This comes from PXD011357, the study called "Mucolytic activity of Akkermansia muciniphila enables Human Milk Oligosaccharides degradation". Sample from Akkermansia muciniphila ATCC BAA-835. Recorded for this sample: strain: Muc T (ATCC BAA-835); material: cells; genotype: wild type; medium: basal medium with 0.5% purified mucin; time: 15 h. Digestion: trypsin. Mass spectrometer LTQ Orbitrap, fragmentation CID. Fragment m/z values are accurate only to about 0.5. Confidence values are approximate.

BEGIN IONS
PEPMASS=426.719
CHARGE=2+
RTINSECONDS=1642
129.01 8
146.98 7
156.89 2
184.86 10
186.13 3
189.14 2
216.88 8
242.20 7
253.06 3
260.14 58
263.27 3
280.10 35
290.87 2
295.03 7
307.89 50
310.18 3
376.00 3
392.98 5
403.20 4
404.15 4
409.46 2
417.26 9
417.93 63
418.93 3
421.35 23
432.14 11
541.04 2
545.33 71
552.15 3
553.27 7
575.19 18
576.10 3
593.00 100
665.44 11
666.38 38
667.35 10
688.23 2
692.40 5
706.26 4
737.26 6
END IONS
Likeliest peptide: C[+57.0215]FIGDLK, 0.99
Modifications: carbamidomethylation on C1 | Elemental formula: C38H61N9O11S | Monoisotopic mass: 851.4211 Da | Share of listed intensity explained: 77% | Bond coverage: 5 of 6 | Taxon: Akkermansia muciniphila | Neutral mass: 851.423 Da
Fragment ions: {"y1+ +K": 146.98, "y2+ +L": 260.14, "y4+ +GD": 432.14, "y5+ +I": 545.33, "y6+ +F": 692.40, "b2+ +C[+57.0215]F": 307.89, "b3+ +I": 421.35, "b5+ +GD": 593.00, "b6+ +L": 706.26, "y1-H2O+": 129.01, "y2-H2O+": 242.20, "b3-H2O+": 403.20, "b5-H2O+": 575.19, "b6-H2O+": 688.23, "a2+": 280.10, "precursor-H2O++": 417.93, "b5-H2O+ 13C": 576.10}